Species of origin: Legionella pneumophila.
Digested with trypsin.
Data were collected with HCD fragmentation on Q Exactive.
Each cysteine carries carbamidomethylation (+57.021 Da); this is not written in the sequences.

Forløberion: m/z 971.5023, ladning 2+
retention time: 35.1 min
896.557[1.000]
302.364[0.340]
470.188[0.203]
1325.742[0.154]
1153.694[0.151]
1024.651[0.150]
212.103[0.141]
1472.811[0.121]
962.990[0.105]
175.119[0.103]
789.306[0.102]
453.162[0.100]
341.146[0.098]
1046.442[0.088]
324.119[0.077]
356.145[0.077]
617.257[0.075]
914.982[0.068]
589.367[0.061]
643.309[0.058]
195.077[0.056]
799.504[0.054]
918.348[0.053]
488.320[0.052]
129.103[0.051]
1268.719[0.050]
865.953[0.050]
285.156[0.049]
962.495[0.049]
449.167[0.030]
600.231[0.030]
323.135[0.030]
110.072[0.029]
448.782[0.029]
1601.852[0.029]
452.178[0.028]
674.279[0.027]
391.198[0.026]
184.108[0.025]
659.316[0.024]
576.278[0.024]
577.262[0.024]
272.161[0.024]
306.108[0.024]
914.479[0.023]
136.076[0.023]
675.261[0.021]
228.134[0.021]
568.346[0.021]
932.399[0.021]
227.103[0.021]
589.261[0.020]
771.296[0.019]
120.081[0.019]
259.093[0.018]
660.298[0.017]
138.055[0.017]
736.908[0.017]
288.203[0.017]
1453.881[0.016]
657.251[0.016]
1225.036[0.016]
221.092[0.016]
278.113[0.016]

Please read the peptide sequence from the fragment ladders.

The precursor at m/z 971.5023, charge 2+, has a neutral mass of 1940.990 Da.

From the C-terminus, the y series, with water plus one proton (19.018) as its origin:
y1 175.119: +156.101 = R
y2 288.203: +113.084 = L/I
y4 488.320: +200.117 = possibly L/I + S, or T + V
y5 589.367: +101.047 = T
y7 799.504: +210.137 = possibly L/I + P
y8 896.557: +97.053 = P
y9 1024.651: +128.094 = K
y10 1153.694: +129.043 = E
y11 1268.719: +115.025 = D
y12 1325.742: +57.023 = G
y13 1472.811: +147.069 = F
y14 1601.852: +129.041 = E
From the final y ion to the full peptide (MH+): 340.15 = unidentified residues

Start at 1.007 (a proton) and follow the b series from the N-terminus:
b2 212.103: +211.096 = possibly N + P
b3 341.146: +129.043 = E
b4 470.188: +129.042 = E
b5 617.257: +147.069 = F
b6 674.279: +57.022 = G
b7 789.306: +115.027 = D
b8 918.348: +129.042 = E
b9 1046.442: +128.094 = K

Sequence with mass gaps: [211.096]EEFGDEKP[210.137]T[200.117]LR. I and L are not distinguished.

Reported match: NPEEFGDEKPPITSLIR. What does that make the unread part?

NP accounts for the 211.096 gap (calc. 211.096).
PI accounts for the 210.137 gap (calc. 210.137).
SL accounts for the 200.117 gap (calc. 200.116).
Whole peptide: calculated 1940.984 Da, measured 1940.990.

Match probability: 0.99
Identified fragments:
120.081	imm(F)
175.119	y_1
184.108	a_2
195.077	b_2-NH3
212.103	b_2
227.103	internal-PE
259.093	internal-EE
288.203	y_2
323.135	b_3-H2O
324.119	b_3-NH3
341.146	b_3
356.145	internal-PEE
448.782	y_8++
449.167	internal-EFGD
452.178	b_4-H2O
453.162	b_4-NH3
470.188	b_4
488.320	y_4
568.346	y_10-H2O++
589.261	a_5
589.367	y_5
600.231	b_5-NH3
617.257	b_5
657.251	b_6-NH3
674.279	b_6
675.261	internal-PEEFGD
736.908	y_13++
771.296	b_7-H2O
789.306	b_7
799.504	y_7
865.953	y_15++
896.557	y_8
914.479	y_16++
918.348	b_8
962.495	parent-H2O++
962.990	parent-NH3++
1024.651	y_9
1046.442	b_9
1153.694	y_10
1268.719	y_11
1325.742	y_12
1472.811	y_13
1601.852	y_14